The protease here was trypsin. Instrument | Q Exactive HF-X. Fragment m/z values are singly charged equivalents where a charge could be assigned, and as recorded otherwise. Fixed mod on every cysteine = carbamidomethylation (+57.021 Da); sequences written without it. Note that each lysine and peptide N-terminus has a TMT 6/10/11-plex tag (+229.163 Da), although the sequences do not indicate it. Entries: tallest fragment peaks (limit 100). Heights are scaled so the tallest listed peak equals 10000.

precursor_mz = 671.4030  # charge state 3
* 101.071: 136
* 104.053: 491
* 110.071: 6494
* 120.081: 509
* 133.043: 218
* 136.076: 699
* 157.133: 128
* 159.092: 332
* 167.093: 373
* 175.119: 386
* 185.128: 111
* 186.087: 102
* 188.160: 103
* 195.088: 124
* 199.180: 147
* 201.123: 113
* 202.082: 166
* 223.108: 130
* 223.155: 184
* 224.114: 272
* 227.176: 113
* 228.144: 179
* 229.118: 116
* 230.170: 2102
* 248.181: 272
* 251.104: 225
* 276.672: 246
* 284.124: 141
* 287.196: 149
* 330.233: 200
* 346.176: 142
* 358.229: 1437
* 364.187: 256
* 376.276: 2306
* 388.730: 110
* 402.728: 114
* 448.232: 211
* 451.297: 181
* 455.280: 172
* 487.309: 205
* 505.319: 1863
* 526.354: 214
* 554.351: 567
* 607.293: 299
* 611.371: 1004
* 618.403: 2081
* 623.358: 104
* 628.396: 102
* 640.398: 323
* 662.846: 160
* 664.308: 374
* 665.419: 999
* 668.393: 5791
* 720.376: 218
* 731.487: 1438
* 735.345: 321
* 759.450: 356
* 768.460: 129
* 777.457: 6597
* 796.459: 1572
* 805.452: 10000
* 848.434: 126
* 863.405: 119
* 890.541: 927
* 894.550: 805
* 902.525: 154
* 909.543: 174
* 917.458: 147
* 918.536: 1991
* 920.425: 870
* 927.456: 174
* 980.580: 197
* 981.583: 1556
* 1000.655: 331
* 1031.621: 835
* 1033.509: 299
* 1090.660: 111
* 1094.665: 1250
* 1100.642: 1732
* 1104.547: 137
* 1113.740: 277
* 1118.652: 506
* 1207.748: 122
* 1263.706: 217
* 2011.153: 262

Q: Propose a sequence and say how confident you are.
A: GAPVGGHILSYLLEK (very high, 99%)

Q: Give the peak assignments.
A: H immonium 110.071, Y immonium 136.076, int(GH-CO) 167.093, int(GH) 195.088, int(IL-CO) 199.180, int(LS) 201.123, int(SY-CO) 223.108, int(IL) 227.176, cleaved tag 230.170, int(SY) 251.104, a2 330.233, int(LSY-H2O) 346.176, b2 358.229, int(LSY) 364.187, y1 376.276, int(PVGGH) 448.232, b3 455.280, y2-H2O 487.309, y2 505.319, a4 526.354, b4 554.351, b5 611.371, y3 618.403, a6 640.398, b6 668.393, y4 731.487, a7 777.457, b7 805.452, a8 890.541, y5 894.550, b8 918.536, y6 981.583, b9 1031.621, a10 1090.660, y7 1094.665, b10-H2O 1100.642, b10 1118.652, y8 1207.748, b11-H2O 1263.706

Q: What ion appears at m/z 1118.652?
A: For m/z 1118.652, the assignment is b10: the first 10 residues (GAPVGGHILS), charge 1+.